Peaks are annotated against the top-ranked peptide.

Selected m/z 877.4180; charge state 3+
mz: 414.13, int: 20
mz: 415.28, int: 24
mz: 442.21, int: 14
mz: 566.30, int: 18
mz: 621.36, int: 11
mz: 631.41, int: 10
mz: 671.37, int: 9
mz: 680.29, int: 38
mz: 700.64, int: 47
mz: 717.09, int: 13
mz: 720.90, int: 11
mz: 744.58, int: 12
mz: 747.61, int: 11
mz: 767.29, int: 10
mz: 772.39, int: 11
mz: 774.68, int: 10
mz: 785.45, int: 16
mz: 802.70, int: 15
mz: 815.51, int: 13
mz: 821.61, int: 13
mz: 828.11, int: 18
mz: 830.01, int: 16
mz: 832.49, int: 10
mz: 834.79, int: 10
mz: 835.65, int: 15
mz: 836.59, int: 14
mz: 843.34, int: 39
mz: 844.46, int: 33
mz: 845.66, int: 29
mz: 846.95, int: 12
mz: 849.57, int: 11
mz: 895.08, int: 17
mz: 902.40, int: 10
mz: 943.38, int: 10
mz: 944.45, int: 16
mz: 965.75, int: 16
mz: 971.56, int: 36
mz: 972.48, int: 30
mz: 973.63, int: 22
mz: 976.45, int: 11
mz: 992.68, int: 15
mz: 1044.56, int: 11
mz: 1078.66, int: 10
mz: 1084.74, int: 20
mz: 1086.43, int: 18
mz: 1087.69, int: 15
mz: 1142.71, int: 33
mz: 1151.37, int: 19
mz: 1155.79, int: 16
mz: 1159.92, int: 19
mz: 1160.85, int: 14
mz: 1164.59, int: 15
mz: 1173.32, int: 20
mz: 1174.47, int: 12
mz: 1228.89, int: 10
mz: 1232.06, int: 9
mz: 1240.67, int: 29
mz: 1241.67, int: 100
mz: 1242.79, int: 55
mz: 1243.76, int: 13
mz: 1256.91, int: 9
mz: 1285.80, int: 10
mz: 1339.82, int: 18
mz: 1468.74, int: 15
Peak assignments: no ion series assigned
Proposed peptide: no reliable match
Precursor neutral mass: 2629.232 Da

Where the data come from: Species in the dataset: Triticum aestivum and [Pennisetum] glaucum subsp. monodii. Conditions of this sample: extract: total protein, SDS-PAGE pre-fractionated, in-gel tryptic digest. The proteins were cleaved with trypsin. Peptides were fragmented with CID and the spectra were recorded on LTQ Orbitrap Elite. MS2 resolution: low (0.5 m/z tolerance).